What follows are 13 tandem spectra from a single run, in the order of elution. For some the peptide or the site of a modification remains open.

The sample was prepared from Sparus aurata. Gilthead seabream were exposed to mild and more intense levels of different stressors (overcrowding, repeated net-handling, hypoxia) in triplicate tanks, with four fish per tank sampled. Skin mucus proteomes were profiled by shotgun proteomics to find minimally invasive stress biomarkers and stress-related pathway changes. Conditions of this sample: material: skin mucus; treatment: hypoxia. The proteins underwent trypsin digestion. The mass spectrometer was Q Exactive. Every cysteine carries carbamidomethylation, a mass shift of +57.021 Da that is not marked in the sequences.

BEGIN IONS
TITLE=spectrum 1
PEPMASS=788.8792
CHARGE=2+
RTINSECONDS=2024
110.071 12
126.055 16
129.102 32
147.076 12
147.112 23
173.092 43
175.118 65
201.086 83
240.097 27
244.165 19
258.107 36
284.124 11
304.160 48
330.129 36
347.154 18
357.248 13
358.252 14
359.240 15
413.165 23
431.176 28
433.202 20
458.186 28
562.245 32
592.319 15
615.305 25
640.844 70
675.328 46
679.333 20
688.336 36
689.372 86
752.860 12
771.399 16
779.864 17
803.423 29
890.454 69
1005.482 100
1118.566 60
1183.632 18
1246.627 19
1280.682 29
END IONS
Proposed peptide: no reliable match

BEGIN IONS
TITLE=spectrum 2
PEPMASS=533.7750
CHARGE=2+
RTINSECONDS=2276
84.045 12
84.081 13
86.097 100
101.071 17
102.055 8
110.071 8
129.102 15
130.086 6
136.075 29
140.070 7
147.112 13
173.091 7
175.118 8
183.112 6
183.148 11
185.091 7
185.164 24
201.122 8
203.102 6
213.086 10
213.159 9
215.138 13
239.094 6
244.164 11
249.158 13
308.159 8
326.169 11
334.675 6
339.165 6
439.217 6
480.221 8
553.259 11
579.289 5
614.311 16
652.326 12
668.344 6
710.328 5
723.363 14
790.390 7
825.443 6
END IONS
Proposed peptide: ETLAVNYEK, good
Fragment assignments:
  86.097 L/I immonium
  136.075 Y immonium
  129.102 y1-H2O
  723.363 y6
  147.112 y1
  215.138 int TL
  84.081 K-NH3 immonium
  652.326 y5
  84.045 E-H2O immonium
  553.259 y4
  326.169 b3-H2O
  213.086 b2-H2O
  102.055 a1
  130.086 y1-NH3
  439.217 y3
  203.102 a2

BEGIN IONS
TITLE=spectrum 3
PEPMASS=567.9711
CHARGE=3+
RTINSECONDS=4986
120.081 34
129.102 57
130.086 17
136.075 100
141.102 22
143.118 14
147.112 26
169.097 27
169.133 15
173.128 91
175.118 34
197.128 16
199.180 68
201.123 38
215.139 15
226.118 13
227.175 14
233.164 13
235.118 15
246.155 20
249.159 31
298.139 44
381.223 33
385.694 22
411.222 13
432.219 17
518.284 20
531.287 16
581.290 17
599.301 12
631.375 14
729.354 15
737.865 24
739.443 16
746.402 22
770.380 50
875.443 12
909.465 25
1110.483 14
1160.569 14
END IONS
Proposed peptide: unidentified

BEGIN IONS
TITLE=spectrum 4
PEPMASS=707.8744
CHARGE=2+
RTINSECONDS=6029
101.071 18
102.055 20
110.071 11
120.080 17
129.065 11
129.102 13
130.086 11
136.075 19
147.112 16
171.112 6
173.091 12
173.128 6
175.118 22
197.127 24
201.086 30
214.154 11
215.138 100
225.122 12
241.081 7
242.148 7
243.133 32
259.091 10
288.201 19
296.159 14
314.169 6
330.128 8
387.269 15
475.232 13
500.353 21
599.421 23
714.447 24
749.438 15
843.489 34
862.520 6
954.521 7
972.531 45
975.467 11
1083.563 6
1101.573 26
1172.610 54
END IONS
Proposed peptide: unknown

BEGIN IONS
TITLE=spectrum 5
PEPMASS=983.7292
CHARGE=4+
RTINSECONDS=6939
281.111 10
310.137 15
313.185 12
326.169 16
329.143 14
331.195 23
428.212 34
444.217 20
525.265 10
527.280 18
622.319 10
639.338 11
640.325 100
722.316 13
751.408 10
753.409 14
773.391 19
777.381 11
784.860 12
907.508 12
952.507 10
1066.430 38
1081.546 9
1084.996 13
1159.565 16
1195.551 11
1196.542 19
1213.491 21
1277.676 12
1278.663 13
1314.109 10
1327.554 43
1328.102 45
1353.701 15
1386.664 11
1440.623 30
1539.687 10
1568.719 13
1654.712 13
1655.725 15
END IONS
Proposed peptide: unidentified

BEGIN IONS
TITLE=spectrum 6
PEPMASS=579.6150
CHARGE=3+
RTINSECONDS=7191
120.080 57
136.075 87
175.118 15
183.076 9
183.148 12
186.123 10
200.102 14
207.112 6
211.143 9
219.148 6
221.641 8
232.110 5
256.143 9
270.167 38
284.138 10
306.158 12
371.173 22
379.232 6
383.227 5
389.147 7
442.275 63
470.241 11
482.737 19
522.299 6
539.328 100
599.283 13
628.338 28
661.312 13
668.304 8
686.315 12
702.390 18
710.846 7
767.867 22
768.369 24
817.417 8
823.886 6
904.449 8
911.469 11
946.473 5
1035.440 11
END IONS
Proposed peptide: PLCVESFSDYPPLGR, good
Fragment assignments:
  539.328 y5
  136.075 Y immonium
  442.275 y4
  120.080 F immonium
  270.167 y5²⁺
  371.173 b3
  702.390 y6
  175.118 y1
  599.283 b5
  183.148 a2
  686.315 b6
  470.241 b4
  1035.440 b9
  211.143 b2
  817.417 y7
  668.304 b6-H2O
  221.641 y4²⁺
  904.449 y8
  389.147 int CVE
  522.299 y5-NH3

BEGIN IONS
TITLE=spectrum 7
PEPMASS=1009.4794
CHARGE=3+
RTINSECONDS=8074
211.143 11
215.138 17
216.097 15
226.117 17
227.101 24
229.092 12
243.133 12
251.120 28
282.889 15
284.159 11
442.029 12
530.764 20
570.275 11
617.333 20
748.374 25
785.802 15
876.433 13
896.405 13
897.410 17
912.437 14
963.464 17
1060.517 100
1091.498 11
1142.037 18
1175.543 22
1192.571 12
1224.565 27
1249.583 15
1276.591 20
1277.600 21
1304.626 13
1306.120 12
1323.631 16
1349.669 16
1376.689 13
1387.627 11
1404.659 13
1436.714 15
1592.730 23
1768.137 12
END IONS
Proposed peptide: not identified

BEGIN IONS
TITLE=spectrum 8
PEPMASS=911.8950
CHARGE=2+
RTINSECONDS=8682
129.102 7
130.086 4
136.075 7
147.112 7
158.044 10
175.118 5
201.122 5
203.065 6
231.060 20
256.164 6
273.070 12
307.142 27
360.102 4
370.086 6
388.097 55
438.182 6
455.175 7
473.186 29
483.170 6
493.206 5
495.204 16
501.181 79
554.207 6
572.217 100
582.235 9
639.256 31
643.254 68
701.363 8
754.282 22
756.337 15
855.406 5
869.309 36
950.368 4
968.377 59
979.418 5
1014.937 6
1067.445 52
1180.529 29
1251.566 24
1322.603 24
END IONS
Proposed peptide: unidentified

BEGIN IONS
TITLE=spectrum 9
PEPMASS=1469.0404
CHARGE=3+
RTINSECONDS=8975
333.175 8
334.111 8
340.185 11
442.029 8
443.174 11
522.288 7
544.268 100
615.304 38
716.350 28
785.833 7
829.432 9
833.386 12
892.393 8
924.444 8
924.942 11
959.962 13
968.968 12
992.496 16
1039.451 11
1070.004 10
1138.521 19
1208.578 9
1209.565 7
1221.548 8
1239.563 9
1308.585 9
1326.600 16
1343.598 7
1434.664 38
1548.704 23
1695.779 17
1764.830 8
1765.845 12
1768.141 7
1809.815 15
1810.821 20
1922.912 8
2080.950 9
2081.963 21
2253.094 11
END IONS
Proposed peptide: no peptide assigned

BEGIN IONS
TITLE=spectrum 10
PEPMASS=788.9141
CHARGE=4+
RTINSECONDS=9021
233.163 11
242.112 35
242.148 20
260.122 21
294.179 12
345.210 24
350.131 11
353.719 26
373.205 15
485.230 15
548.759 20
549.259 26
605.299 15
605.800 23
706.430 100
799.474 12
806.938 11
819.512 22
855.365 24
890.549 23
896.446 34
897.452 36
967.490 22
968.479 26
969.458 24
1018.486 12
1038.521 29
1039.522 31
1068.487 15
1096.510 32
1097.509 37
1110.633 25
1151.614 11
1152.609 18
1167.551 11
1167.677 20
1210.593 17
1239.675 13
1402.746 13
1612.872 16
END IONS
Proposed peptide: no confident match

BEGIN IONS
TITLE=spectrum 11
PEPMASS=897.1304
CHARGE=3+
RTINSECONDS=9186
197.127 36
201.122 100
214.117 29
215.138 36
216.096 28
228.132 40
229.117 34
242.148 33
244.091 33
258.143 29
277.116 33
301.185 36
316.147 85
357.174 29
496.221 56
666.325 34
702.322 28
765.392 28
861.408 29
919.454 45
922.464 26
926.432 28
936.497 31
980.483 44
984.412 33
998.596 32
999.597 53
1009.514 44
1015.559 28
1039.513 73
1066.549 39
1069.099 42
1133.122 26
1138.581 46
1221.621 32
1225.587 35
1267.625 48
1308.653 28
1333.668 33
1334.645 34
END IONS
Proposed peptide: FEALAAHDALVELSGALNTVAVSMMK with an M+1 precursor, good
Fragment assignments:
  1039.513 b10
  496.221 y4
  1267.625 b12
  1138.581 b11
  980.483 y9
  666.325 y6
  242.148 int GAL
  277.116 b2
  1221.621 y12
  258.143 int LSG
  765.392 y7
  926.432 b9
  1308.653 y13
  216.096 int SGA

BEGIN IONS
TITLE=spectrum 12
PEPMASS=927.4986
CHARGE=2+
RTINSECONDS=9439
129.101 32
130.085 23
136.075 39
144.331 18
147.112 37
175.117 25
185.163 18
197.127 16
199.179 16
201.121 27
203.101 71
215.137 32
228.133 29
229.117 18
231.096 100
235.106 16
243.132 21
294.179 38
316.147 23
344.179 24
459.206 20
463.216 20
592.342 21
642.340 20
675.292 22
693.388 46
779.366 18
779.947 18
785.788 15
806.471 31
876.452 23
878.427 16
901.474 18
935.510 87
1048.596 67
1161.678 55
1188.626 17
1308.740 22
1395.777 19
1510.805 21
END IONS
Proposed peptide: TELDRLLASIGRCPPR, tentative
Fragment assignments:
  231.096 b2
  203.101 a2
  175.117 y1
  344.179 b3
  1510.805 y13
  459.206 b4
  1395.777 y12

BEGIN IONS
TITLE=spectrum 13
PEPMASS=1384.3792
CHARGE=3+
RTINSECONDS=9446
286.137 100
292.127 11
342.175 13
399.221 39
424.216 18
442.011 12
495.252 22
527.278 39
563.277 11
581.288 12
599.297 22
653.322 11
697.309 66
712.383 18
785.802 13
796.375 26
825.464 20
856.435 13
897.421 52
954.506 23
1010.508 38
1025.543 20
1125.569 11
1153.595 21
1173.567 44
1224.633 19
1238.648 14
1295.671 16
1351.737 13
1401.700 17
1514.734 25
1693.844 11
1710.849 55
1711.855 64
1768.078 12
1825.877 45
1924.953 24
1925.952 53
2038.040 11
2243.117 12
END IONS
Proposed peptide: no peptide assigned